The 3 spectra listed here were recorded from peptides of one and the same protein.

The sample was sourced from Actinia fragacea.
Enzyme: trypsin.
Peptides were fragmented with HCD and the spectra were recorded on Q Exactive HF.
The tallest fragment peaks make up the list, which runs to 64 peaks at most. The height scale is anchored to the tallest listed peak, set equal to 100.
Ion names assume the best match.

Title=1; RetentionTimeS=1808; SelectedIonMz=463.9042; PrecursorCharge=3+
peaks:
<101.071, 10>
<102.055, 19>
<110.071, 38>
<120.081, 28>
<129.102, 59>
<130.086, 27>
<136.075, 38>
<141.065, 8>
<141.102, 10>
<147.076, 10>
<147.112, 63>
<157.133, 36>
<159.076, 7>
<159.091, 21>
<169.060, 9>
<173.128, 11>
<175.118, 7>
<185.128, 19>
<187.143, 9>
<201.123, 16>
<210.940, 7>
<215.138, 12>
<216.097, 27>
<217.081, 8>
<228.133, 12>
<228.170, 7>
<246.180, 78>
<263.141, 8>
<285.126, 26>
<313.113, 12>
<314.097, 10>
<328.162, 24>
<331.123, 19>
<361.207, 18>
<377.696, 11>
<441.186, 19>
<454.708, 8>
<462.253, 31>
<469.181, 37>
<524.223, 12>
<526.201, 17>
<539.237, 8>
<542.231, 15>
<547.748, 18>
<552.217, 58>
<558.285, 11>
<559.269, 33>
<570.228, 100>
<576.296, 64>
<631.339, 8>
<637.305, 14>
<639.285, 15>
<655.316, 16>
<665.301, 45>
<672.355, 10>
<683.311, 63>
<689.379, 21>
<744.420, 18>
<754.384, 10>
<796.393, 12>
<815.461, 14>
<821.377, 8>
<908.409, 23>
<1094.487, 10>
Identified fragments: 102.055 is a1, 110.071 is H immonium, 129.102 is y1-H2O, 130.086 is y1-NH3, 136.075 is Y immonium, 147.112 is y1, 159.076 is a2, 169.060 is b2-H2O, 187.143 is internal TL-CO, 215.138 is internal TL, 216.097 is internal NT, 217.081 is internal TD, 228.133 is internal LN, 228.170 is y2-H2O, 246.180 is y2, 313.113 is internal NTD-H2O, 331.123 is internal NTD, 361.207 is y3, 462.253 is y4, 469.181 is b4-H2O, 558.285 is y5-H2O, 559.269 is y5-NH3, 570.228 is b5-H2O, 576.296 is y5, 672.355 is y6-NH3, 683.311 is b6-H2O, 689.379 is y6, 796.393 is b7-H2O
Peptide call: EGYHTLLNTDVK, firm, 99%

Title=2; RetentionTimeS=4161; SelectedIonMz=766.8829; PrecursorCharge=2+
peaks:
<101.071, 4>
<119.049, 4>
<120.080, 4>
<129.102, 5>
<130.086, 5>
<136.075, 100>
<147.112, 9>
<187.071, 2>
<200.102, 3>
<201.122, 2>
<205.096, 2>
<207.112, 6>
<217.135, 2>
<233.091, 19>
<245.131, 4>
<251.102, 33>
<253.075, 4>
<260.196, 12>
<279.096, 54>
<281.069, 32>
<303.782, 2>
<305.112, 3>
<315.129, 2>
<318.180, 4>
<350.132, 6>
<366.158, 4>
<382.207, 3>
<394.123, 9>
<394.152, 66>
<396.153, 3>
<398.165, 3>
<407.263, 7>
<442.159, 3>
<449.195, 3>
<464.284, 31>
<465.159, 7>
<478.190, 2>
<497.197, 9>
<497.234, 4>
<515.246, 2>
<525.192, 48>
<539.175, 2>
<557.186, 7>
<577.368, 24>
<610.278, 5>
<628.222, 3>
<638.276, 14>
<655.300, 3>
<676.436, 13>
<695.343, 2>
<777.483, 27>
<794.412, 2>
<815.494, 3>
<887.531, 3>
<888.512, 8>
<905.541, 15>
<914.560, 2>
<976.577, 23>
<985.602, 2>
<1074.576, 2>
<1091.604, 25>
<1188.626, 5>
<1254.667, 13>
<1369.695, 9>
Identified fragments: 101.071 is Q immonium, 120.080 is F immonium, 129.102 is y1-H2O, 130.086 is y1-NH3, 136.075 is Y immonium, 147.112 is y1, 187.071 is internal DA, 200.102 is internal AQ, 201.122 is internal TV, 205.096 is internal GF, 251.102 is a2, 260.196 is y2, 279.096 is b2, 315.129 is internal DAQ, 318.180 is internal IGF, 350.132 is internal YDA, 394.123 is internal DYD, 407.263 is y3, 442.159 is b3, 464.284 is y4, 465.159 is internal DYDA, 478.190 is internal YDAQ, 539.175 is b4-H2O, 557.186 is b4, 577.368 is y5, 628.222 is b5, 676.436 is y6, 777.483 is y7, 887.531 is y8-H2O, 888.512 is y8-NH3, 905.541 is y8, 976.577 is y9, 1074.576 is y10-NH3, 1091.604 is y10, 1254.667 is y11, 1369.695 is y12
Peptide call: YDYDAQTVIGFLK, firm, 99%

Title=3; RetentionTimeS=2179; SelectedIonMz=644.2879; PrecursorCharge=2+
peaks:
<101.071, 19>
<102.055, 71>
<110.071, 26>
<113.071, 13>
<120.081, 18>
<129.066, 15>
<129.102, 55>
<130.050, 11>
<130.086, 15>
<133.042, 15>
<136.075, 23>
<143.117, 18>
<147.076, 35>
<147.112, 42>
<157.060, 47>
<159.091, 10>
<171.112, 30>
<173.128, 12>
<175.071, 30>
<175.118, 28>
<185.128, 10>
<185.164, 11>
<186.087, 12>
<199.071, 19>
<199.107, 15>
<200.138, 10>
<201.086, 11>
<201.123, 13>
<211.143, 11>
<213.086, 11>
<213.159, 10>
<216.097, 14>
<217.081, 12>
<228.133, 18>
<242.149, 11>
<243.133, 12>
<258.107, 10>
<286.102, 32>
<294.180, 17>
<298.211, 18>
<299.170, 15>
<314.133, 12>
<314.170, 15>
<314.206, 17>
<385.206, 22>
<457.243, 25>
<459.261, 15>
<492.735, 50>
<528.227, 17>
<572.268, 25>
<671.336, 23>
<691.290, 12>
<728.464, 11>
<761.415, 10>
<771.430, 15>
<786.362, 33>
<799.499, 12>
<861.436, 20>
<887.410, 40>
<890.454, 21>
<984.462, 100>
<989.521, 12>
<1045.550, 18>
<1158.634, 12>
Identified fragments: 102.055 is E immonium, 120.081 is F immonium, 129.102 is y1-H2O, 130.086 is y1-NH3, 136.075 is Y immonium, 147.076 is a2, 147.112 is y1, 157.060 is b2-H2O, 171.112 is internal PT-CO, 175.071 is b2, 199.071 is internal SE-H2O, 199.107 is internal PT, 217.081 is internal SE, 286.102 is b3-H2O, 294.180 is y2, 314.133 is internal SEP, 457.243 is y3, 492.735 is y8^2, 528.227 is internal PTDVD, 572.268 is y4, 671.336 is y5, 691.290 is internal PTDVDY, 786.362 is y6, 887.410 is y7, 984.462 is y8
Peptide call: SSEPTDVDYFK, firm, 99%

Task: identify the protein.
Xylose isomerase (LOC116290900, A0A6P8HMK7, Actinia tenebrosa).

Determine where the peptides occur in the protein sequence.
SSEPTDVDYFK (15-25), EGYHTLLNTDVK (212-223), YDYDAQTVIGFLK (263-275).

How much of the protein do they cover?
In residues: 36 of 456, or 8%.